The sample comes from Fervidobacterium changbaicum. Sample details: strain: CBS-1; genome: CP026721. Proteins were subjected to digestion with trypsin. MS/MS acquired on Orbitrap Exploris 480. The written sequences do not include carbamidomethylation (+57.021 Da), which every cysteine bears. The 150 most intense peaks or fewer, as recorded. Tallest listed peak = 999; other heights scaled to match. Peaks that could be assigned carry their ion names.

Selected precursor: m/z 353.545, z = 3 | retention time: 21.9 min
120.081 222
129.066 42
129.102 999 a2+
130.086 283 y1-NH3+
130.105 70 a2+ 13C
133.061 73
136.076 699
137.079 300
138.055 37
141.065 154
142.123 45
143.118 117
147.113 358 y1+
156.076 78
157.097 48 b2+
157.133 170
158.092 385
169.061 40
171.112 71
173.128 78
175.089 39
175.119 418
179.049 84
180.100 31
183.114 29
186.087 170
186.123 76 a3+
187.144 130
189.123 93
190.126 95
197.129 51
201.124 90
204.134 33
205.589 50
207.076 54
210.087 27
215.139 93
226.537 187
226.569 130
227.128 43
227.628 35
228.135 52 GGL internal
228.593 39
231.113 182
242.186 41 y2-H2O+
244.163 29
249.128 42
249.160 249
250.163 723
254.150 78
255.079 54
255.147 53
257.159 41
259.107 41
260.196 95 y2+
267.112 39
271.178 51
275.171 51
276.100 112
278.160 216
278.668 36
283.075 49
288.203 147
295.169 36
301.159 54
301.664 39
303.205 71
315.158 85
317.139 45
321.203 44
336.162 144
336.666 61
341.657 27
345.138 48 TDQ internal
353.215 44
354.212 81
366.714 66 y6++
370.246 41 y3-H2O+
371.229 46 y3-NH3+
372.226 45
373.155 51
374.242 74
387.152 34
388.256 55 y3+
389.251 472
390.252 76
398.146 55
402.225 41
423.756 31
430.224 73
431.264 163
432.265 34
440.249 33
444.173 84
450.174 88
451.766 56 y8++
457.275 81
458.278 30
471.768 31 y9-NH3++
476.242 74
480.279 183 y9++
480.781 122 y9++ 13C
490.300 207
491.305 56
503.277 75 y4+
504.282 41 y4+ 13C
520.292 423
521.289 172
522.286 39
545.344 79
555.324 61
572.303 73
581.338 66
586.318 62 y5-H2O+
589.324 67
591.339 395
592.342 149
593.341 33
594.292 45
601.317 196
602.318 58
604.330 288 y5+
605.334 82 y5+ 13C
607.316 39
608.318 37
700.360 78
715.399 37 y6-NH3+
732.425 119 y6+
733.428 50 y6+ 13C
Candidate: VGGLKTDQLK, 99%
Modified residues: none
Molecular formula: C46H83N13O15
Theoretical neutral mass: 1057.6132 Da
Bonds covered: 8 of 9
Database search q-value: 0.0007
Protein: Polysaccharide export protein (CBS1_08485, A0ABX5QT95)
Position in protein: 373-382
Organism: Fervidobacterium changbaicum
Observed mass: 1057.613 Da